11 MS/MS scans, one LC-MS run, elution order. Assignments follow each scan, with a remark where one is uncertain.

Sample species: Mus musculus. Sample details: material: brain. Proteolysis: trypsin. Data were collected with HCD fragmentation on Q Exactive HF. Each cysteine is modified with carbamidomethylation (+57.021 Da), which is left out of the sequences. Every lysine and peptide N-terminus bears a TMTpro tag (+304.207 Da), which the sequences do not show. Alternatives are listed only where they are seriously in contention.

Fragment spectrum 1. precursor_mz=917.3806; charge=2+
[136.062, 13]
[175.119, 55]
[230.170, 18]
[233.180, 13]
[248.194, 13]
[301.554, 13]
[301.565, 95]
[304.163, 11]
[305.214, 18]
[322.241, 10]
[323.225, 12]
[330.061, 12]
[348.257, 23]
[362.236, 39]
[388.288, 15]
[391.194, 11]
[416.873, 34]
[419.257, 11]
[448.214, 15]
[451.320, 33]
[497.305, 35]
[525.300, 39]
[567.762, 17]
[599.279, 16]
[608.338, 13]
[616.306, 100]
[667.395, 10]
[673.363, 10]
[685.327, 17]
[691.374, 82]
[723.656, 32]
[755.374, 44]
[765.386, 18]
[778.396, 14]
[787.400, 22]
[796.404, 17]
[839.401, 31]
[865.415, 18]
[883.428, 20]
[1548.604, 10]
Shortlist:
1. GYM[+15.9949]T[+79.9663]PTS[+79.9663]PAGSER (98%)
Elemental formula: C64[13C]7H115N17[15N]2O31P2S; Calculated mass: 1832.7378 Da; Precursor mass error: +4.8 ppm; Residues the ladder does not order: M3-S7, P8-A9
Peak labels: y1 at 175.119; y2 at 304.163; y3 at 391.194; y4 at 448.214; y6 at 616.306; b1 at 362.236; b2 at 525.300; y6-NH3 at 599.279; y7-H3PO4 at 685.327; y9-H3PO4 at 883.428; b3-CH4SO at 608.338; b4-H3PO4 at 755.374; a2 at 497.305; whole tag at 305.214

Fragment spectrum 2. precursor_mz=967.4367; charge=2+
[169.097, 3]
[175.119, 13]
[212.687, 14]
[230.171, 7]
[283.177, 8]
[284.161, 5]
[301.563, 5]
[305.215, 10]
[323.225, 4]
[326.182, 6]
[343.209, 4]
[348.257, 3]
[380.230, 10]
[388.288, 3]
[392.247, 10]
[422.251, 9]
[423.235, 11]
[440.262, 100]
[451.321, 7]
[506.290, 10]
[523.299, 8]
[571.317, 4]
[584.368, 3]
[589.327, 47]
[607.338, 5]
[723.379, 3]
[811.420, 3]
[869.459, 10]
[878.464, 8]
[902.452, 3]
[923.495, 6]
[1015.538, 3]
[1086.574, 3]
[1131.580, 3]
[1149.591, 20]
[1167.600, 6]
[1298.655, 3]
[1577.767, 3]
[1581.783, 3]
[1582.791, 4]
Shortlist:
1. SNT[+79.9663]PESIAET[+79.9663]PPAR (99%)
Elemental formula: C69[13C]7H127N19[15N]2O33P2; Calculated mass: 1932.8556 Da; Precursor mass error: +1.7 ppm; Residues the ladder does not order: T3-T10, P12-A13
Peak labels: y1 at 175.119; y3 at 343.209; y4 at 440.262; b1 at 392.247; b2 at 506.290; y3-NH3 at 326.182; y4-H2O at 422.251; y4-NH3 at 423.235; y5-H3PO4 at 523.299; y7-H3PO4 at 723.379; y9-H3PO4 at 923.495; y11-H3PO4 at 1149.591; b3-H3PO4 at 589.327; b6-H3PO4 at 902.452; b7-H3PO4 at 1015.538; b8-H3PO4 at 1086.574; int PA at 169.097; whole tag at 305.215

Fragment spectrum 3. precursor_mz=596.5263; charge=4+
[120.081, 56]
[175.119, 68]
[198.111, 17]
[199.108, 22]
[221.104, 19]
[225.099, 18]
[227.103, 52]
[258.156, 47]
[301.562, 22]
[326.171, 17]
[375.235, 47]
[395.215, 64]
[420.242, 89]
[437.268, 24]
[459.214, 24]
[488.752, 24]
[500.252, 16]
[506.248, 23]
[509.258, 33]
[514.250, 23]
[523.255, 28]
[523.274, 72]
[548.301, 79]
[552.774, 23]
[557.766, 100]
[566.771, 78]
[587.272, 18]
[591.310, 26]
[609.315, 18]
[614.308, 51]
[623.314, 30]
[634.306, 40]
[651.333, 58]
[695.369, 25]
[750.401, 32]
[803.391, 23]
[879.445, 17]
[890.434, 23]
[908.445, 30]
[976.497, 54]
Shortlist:
1. DQFGS[+79.9663]SHSLPEVQQHM[+15.9949]R (45%)
2. DQFGSS[+79.9663]HSLPEVQQHM[+15.9949]R (45%)
3. DQFGSSHS[+79.9663]LPEVQQHM[+15.9949]R (5%)
Peak labels for the leading candidate: y1 at 175.119; y3 at 459.214; y4 at 587.272; b1 at 420.242; b2 at 548.301; b3 at 695.369; y2-CH4SO at 258.156; y3-CH4SO at 395.215; y4-CH4SO at 523.274; y5-CH4SO at 651.333; y6-CH4SO at 750.401; y7-CH4SO at 879.445; y8-CH4SO at 976.497; b6-H3PO4 at 908.445; b7-H3PO4++ at 523.255; b8-H3PO4++ at 566.771; b9-H3PO4++ at 623.314; int PEV at 326.171; imm(F) at 120.081

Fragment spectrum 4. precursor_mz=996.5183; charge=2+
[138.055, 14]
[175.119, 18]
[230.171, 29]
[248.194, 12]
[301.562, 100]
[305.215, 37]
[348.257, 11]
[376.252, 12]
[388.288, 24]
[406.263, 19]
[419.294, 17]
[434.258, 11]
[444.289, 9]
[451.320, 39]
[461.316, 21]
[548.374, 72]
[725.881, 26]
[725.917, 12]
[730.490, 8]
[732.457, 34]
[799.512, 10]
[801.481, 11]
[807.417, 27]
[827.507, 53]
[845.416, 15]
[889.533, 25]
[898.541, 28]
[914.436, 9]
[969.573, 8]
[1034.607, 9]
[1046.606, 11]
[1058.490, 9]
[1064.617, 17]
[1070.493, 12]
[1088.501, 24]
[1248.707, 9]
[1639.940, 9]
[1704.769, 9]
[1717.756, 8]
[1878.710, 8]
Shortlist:
1. RLPSS[+79.9663]PAS[+79.9663]PSPK (80%)
2. RLPS[+79.9663]SPAS[+79.9663]PSPK (15%)
Peak labels for the leading candidate: y1 at 451.320; y2 at 548.374; y4 at 732.457; b1 at 461.316; y5-H3PO4 at 801.481; y7-H3PO4 at 969.573; b5-H3PO4 at 827.507; whole tag at 305.215

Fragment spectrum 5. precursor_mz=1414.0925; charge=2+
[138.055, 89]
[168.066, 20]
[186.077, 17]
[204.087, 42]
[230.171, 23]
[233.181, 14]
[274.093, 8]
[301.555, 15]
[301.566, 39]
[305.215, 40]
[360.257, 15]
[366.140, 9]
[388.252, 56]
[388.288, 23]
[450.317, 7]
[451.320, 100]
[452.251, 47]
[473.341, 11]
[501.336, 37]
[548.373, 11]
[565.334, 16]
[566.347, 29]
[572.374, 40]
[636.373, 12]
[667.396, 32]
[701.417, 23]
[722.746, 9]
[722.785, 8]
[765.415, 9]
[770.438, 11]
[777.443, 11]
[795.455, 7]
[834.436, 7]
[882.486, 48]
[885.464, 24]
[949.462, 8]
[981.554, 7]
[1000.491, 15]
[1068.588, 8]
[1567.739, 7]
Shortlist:
1. M[+15.9949]LAES[+79.9663]DDS[+79.9663]GDEESVSQTDK (90%)
2. M[+15.9949]LAES[+79.9663]DDSGDEES[+79.9663]VSQTDK (5%)
Elemental formula: C95[13C]14H179N23[15N]4O53P2S; Calculated mass: 2826.1689 Da; Precursor mass error: +0.6 ppm; Residues the ladder does not order: S5-E12
Peak labels for the leading candidate: y1 at 451.320; y2 at 566.347; y3 at 667.396; y4 at 795.455; y5 at 882.486; y6 at 981.554; y7 at 1068.588; b1 at 452.251; b2 at 565.334; b3 at 636.373; b4 at 765.415; y4-H2O at 777.443; y12-H3PO4 at 1567.739; b2-CH4SO at 501.336; b3-CH4SO at 572.374; b4-CH4SO at 701.417; b5-H3PO4 at 834.436; b6-H3PO4 at 949.462; whole tag at 305.215

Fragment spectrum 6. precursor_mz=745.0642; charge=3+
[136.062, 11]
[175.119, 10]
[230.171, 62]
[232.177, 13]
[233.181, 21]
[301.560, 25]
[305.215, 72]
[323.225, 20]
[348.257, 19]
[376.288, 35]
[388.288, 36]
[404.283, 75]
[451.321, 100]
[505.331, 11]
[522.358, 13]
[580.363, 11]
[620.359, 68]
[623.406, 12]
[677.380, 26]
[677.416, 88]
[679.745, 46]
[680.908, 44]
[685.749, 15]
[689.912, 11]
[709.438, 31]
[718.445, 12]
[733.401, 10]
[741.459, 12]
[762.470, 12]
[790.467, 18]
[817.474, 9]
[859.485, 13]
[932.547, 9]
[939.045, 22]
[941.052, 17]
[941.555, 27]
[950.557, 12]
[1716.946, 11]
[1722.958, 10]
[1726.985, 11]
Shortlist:
1. VTDGIS[+79.9663]KS[+79.9663]PEK (99%)
Elemental formula: C73[13C]21H162N16[15N]6O34P2; Calculated mass: 2232.1626 Da; Precursor mass error: +3.7 ppm; Residues the ladder does not order: S6-S8
Peak labels: y1 at 451.321; y2 at 580.363; y3 at 677.416; b1 at 404.283; b2 at 505.331; b3 at 620.359; b4 at 677.380; b5 at 790.467; b6-H3PO4 at 859.485; a1 at 376.288; a5 at 762.470; whole tag at 305.215

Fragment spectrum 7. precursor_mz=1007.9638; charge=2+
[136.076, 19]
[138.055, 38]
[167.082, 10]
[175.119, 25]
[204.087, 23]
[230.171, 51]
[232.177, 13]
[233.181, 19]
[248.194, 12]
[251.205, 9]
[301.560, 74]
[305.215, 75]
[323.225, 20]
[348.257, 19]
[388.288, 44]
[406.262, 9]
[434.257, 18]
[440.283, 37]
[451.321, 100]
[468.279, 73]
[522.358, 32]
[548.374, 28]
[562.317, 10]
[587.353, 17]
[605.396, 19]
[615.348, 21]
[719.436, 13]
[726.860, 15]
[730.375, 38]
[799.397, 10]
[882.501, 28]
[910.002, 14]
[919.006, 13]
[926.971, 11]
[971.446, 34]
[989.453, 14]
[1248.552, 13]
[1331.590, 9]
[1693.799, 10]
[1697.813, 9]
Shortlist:
1. YFDS[+79.9663]GDYNM[+15.9949]AK (90%)
2. YFDSGDY[+79.9663]NM[+15.9949]AK (5%)
Elemental formula: C74[13C]14H130N15[15N]4O30PS; Calculated mass: 2013.9040 Da; Precursor mass error: +4.5 ppm; Residues the ladder does not order: S4-M9
Peak labels for the leading candidate: y1 at 451.321; y2 at 522.358; b1 at 468.279; b2 at 615.348; b3 at 730.375; y3-CH4SO at 605.396; y4-CH4SO at 719.436; y5-CH4SO at 882.501; b4-H3PO4 at 799.397; b6-H3PO4 at 971.446; b8-H3PO4 at 1248.552; a1 at 440.283; a2 at 587.353; imm(Y) at 136.076; whole tag at 305.215

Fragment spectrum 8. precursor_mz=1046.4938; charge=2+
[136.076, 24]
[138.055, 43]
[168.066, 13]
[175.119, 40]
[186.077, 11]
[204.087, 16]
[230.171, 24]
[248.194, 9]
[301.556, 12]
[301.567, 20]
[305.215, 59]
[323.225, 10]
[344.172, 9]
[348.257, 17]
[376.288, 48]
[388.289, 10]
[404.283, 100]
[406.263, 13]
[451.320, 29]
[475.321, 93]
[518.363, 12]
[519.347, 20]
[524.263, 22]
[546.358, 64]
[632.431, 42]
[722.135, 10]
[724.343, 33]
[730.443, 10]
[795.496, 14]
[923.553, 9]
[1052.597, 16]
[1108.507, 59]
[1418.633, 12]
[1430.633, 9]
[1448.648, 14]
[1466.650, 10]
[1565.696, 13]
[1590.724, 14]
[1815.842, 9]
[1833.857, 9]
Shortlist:
1. VAAPSSS[+79.9663]PSAEAEYWR (80%)
2. VAAPSS[+79.9663]SPSAEAEYWR (20%)
Peak labels for the leading candidate: y1 at 175.119; y3 at 524.263; y5 at 724.343; y9 at 1108.507; b1 at 404.283; b2 at 475.321; b3 at 546.358; b5 at 730.443; y2-NH3 at 344.172; y13-H3PO4 at 1448.648; y15-H3PO4 at 1590.724; a1 at 376.288; a3 at 518.363; imm(Y) at 136.076; whole tag at 305.215

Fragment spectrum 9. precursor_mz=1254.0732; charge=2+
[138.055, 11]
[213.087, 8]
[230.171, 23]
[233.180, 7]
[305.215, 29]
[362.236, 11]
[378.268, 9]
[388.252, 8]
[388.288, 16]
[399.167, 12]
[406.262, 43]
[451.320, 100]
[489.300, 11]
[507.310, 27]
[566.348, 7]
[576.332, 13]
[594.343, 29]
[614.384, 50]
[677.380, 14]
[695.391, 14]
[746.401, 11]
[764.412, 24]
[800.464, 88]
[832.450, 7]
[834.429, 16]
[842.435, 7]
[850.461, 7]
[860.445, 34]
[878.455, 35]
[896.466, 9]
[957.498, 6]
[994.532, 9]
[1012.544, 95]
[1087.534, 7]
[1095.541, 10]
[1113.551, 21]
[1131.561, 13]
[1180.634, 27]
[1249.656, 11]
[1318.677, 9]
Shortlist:
1. TTSTSNPS[+79.9663]S[+79.9663]PAPDWYK (85%)
2. TTSTS[+79.9663]NPSS[+79.9663]PAPDWYK (15%)
Elemental formula: C92[13C]14H163N21[15N]4O40P2; Calculated mass: 2506.1315 Da; Precursor mass error: +0.1 ppm; Residues the ladder does not order: S5-N6, P7-S9, P10-A11, P12-D13
Peak labels for the leading candidate: y1 at 451.320; y2 at 614.384; y3 at 800.464; y5 at 1012.544; y7 at 1180.634; b1 at 406.262; b2 at 507.310; b3 at 594.343; b4 at 695.391; b6 at 896.466; y5-H2O at 994.532; y8-H3PO4 at 1249.656; b2-H2O at 489.300; b3-H2O at 576.332; b4-H2O at 677.380; b5-H2O at 764.412; b6-H2O at 878.455; a1 at 378.268; a3 at 566.348; int PD at 213.087; int PDW at 399.167; whole tag at 305.215

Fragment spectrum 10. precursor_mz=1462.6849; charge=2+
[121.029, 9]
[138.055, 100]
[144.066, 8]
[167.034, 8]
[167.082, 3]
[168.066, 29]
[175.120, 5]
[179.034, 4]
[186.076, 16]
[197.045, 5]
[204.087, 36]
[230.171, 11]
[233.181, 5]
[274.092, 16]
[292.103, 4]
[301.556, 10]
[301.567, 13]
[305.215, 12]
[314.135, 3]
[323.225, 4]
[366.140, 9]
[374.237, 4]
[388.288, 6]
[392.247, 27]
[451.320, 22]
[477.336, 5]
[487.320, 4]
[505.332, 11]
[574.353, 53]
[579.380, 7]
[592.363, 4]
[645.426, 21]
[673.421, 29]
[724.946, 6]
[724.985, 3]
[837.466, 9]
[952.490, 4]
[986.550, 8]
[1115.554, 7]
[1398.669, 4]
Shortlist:
1. SLS[+79.9663]VPTDSGVTS[+79.9663]VDYDEEQK (50%)
2. SLSVPT[+79.9663]DSGVTS[+79.9663]VDYDEEQK (10%)
3. SLS[+79.9663]VPTDSGVT[+79.9663]SVDYDEEQK (10%)
4. SLS[+79.9663]VPTDS[+79.9663]GVTSVDYDEEQK (5%)
Peak labels for the leading candidate: y1 at 451.320; y2 at 579.380; y4 at 837.466; y5 at 952.490; y6 at 1115.554; b1 at 392.247; b2 at 505.332; y9-H3PO4 at 1398.669; b2-H2O at 487.320; b3-H3PO4 at 574.353; b4-H3PO4 at 673.421; b7-H3PO4 at 986.550; a2 at 477.336; int PTD at 314.135; whole tag at 305.215

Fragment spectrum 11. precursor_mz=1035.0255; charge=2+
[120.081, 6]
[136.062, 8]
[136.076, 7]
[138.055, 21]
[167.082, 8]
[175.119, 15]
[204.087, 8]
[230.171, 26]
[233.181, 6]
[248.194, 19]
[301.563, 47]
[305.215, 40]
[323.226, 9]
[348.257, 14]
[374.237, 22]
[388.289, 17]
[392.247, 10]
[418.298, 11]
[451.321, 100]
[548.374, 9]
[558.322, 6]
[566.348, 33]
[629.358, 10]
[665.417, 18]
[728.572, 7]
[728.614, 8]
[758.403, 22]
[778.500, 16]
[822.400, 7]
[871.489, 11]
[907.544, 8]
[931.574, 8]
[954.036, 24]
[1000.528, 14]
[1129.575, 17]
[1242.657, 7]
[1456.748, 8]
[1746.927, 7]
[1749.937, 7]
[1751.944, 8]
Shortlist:
1. SM[+15.9949]T[+79.9663]AELEELVDK (70%)
2. S[+79.9663]M[+15.9949]TAELEELVDK (30%)
Peak labels for the leading candidate: y1 at 451.321; y2 at 566.348; y3 at 665.417; y4 at 778.500; y5 at 907.544; b1 at 392.247; b5-H3PO4 at 822.400; whole tag at 305.215